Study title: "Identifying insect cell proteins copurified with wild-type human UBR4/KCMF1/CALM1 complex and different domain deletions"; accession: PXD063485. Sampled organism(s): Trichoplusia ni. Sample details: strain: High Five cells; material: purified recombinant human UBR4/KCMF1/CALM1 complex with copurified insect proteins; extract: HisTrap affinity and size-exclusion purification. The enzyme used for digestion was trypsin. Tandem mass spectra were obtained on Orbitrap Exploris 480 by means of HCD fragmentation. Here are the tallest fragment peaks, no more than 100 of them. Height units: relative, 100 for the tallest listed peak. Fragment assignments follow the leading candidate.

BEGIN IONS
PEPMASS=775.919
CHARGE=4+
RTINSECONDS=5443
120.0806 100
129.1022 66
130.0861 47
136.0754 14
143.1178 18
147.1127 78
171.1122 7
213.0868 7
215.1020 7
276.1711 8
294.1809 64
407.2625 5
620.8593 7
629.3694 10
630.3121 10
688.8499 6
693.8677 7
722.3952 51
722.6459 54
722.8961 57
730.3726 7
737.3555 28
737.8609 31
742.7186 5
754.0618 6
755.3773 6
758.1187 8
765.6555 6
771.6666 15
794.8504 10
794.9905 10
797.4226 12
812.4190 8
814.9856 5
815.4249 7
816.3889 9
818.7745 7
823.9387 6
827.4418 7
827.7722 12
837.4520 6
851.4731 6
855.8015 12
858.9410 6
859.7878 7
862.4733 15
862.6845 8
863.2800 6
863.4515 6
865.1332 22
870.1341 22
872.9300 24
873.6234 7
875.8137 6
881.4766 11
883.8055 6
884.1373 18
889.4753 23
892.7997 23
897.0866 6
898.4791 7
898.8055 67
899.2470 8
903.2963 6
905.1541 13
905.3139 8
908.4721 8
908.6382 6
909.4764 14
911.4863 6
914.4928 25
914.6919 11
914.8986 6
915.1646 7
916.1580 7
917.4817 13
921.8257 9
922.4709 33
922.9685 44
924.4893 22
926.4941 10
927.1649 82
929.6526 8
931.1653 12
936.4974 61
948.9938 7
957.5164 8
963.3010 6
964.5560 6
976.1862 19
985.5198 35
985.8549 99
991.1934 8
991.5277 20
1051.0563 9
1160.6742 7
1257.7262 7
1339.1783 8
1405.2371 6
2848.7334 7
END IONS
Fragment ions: 120.0806: immonium F; 985.8549: b26+++ M+1; 147.1127: y1; 898.8055: b24+++; 129.1022: y1-H2O; 294.1809: y2; 936.4974: b25+++; 722.8961: y25++++ M+2; 722.6459: y25++++ M+1; 722.3952: y25++++; 130.0861: y1-NH3; 922.9685: b16++ M+1; 985.5198: b26+++; 922.4709: b16++; 737.8609: b12++ M+1; 737.3555: b12++; 872.9300: b15++; 771.6666: prec-NH3++++; 136.0754: immonium Y; 629.3694: y11++; 816.3889: b14++; 1339.1783: b24-NH3++; 276.1711: y2-H2O; 812.4190: b21+++; 1160.6742: y10; 1257.7262: y11; 620.8593: y11-NH3++; 215.1020: b2; 407.2625: y3
Putative peptide: VDVYYYRGVRSDASLVPPIRQTASIFK (prob. 90%)
Molecular formula: C142H222N38O40 | Calculated monoisotopic mass: 3099.6506 Da | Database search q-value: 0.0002 | From protein: Methyl-CpG-binding domain protein 2 isoform X2 (LOC113503588, A0A7E5WMS6) | Residues: 38-64 | Taxon: Trichoplusia ni | Measured neutral mass: 3099.647 Da